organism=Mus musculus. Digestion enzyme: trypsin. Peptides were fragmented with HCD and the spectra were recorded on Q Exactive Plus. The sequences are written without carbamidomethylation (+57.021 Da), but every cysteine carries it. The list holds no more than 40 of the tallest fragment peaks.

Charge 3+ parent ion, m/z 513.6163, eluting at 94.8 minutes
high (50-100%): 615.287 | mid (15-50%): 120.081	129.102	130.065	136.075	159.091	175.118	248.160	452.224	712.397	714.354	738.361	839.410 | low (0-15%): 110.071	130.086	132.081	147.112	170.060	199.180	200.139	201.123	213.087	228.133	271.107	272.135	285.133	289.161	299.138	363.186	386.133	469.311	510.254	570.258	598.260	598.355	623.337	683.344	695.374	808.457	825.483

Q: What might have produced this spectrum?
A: NLKLENLVYYNR - firm, 99%

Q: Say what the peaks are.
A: 175.118 = y(1), 289.161 = y(2), 452.224 = y(3), 615.287 = y(4), 714.354 = y(5), 228.133 = b(2), 469.311 = b(4), 598.355 = b(5), 712.397 = b(6), 825.483 = b(7), 272.135 = y(2)-NH3, 598.260 = y(4)-NH3, 695.374 = b(6)-NH3, 808.457 = b(7)-NH3, 200.139 = a(2), 136.075 = imm. Y
Likely also present: WTDLFDTK (2+, m/z 513.25): 147.112 = y(1), 248.160 = y(2), 363.186 = y(3), 510.254 = y(4), 623.337 = y(5), 738.361 = y(6), 839.410 = y(7)